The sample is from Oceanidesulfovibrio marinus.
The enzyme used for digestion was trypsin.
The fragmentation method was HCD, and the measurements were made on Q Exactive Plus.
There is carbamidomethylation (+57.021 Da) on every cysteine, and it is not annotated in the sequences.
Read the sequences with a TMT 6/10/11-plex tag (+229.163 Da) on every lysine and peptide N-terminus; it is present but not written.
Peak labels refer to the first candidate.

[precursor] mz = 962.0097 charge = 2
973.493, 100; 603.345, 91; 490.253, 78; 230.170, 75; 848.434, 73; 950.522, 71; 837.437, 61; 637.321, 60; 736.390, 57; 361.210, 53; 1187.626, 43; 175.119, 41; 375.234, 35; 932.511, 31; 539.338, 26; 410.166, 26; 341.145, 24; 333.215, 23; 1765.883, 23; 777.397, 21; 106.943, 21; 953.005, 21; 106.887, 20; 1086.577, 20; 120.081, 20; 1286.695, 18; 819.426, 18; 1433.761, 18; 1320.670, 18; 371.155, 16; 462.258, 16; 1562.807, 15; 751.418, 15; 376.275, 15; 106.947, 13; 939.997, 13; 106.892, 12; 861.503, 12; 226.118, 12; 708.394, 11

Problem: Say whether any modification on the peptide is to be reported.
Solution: No, none.

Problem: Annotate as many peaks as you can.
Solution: y1 = 175.119, y3 = 375.234, y5 = 603.345, y7 = 819.426, y9 = 973.493, y10 = 1086.577, y11 = 1187.626, y12 = 1286.695, y13 = 1433.761, y14 = 1562.807, b1 = 361.210, b2 = 490.253, b3 = 637.321, b4 = 736.390, b5 = 837.437, b6 = 950.522, b10 = 1320.670, b6-H2O = 932.511, a1 = 333.215, a2 = 462.258, a4 = 708.394, precursor-H2O^2 = 953.005, int PGTD = 371.155, imm. F = 120.081, cleaved tag = 230.170

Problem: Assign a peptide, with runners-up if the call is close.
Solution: MEFVTLPGTDVELSR - 0.99

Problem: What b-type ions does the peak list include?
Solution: b1, b2, b3, b4, b5, b6 and b10.

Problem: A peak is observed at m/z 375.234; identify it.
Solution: The signal at m/z 375.234 is annotated y3: the last 3 residues (LSR), charge 1+.

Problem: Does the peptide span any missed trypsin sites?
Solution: Missed cleavages: none.

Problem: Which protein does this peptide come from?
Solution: Aldo/keto reductase (DQK91_07495, A0A6P1ZMS0), residues 1 to 15.